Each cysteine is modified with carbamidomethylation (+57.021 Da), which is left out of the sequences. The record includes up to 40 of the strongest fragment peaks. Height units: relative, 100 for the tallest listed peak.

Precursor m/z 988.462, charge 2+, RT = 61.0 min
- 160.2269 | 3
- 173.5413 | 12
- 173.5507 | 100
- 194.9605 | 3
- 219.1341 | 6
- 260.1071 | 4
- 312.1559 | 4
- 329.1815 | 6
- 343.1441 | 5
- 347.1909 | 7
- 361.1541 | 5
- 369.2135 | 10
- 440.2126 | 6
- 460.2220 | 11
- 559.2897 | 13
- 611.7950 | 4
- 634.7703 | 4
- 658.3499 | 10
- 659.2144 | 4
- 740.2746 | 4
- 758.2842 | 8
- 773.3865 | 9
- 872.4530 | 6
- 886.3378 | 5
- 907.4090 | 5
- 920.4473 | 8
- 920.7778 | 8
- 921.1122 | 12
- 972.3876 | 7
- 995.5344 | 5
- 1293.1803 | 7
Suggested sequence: VTCVVVDVSEDDPDVQIS (fairly confident, 90%)
Calculated monoisotopic mass: 1974.9092 Da; Backbone bonds with an ion: 7 of 17; Precursor neutral mass: 1974.909 Da; Order not shown by the fragments: V1-C3, V6-D7, S9-V15, I17-S18
Annotation: 219.1341 y2 | 312.1559 int. PDV | 329.1815 y3-18 | 343.1441 b3-18 | 347.1909 y3 | 361.1541 b3 | 440.2126 int. PDVQ | 460.2220 b4 | 559.2897 b5 | 773.3865 b7 | 872.4530 b8

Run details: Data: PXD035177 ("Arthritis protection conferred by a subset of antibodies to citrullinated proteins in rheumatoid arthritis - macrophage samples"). The sample under study is from Mus musculus. LPS-stimulated macrophage membrane/cytosolic protein extract immunoprecipitated with biotinylated antibodies on streptavidin beads; DTT/iodoacetamide, trypsin digestion, C18 desalting; nanoLC C18 50 cm, 80 min gradient, Orbitrap Fusion Lumos. Conditions of this sample: material: macrophage protein extract; treatment: LPS stimulation overnight; dose: 500 ng/ml LPS; extract: immunoprecipitation with biotinylated monoclonal antibody. The protein sample was treated with trypsin for digestion. The measurements used Orbitrap Fusion Lumos as the mass spectrometer and HCD for fragmentation.